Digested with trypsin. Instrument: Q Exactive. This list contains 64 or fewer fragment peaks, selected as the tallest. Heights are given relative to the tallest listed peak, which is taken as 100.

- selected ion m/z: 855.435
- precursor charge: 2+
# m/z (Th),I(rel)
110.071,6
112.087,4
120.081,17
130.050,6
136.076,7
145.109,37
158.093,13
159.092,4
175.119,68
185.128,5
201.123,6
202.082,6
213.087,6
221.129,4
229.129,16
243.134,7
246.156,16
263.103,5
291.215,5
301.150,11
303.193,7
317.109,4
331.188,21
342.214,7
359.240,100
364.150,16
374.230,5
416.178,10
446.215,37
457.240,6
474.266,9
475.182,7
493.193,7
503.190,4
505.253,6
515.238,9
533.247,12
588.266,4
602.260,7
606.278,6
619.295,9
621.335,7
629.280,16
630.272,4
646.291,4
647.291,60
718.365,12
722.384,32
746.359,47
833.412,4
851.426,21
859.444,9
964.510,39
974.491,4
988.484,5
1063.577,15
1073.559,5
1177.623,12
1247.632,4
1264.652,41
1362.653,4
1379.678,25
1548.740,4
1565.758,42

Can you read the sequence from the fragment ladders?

Precursor m/z = 855.435, charge = 2+, neutral mass = 1708.855 Da.

Beginning at water plus a proton (19.018), read the y ions from the C-terminus:
y1 175.119: +156.101 = R
y2 246.156: +71.037 = A
y3 359.240: +113.084 = L/I
y4 474.266: +115.026 = D
y5 621.335: +147.069 = F
y6 722.384: +101.049 = T
y7 851.426: +129.042 = E
y8 964.510: +113.084 = L/I
y9 1063.577: +99.067 = V
y10 1177.623: +114.046 = N
y11 1264.652: +87.029 = S
y12 1379.678: +115.026 = D
From the final y ion to the whole peptide (MH+): 330.18 = W with the terminal +144.10

b series | from N-terminus | start H+ (1.007):
b1 331.188: +330.181 = W with the terminal +144.10
b2 446.215: +115.027 = D
b3 533.247: +87.032 = S
b4 647.291: +114.044 = N
b5 746.359: +99.068 = V
b6 859.444: +113.085 = L/I
b7 988.484: +129.040 = E

The matched sequence, (itraq4)-WDSNVIETFDIAR, has a theoretical mass of 1708.854 Da. Note that the steps do not separate L from I.

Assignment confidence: 99%
Peaks accounted for: 112.087 Imm-R-NH3, 120.081 Imm-F, 145.109 cleaved tag, 158.093 y1-NH3, 159.092 Imm-W, 175.119 y1, 185.128 internal IA, 202.082 internal SN, 229.129 y2-NH3, 243.134 internal IE, 246.156 y2, 263.103 internal FD, 301.150 internal SNV, 303.193 a1, 317.109 internal DSN, 331.188 b1, 342.214 y3-NH3, 359.240 y3, 364.150 internal TFD, 416.178 internal DSNV, 446.215 b2, 457.240 y4-NH3, 474.266 y4, 493.193 internal ETFD, 505.253 a3, 515.238 b3-H2O, 533.247 b3, 619.295 a4, 621.335 y5, 629.280 b4-H2O, 647.291 b4, 718.365 a5, 722.384 y6, 746.359 b5, 833.412 y7-H2O, 851.426 y7, 859.444 b6, 964.510 y8, 988.484 b7, 1063.577 y9, 1177.623 y10, 1247.632 y11-NH3, 1264.652 y11, 1362.653 y12-NH3, 1379.678 y12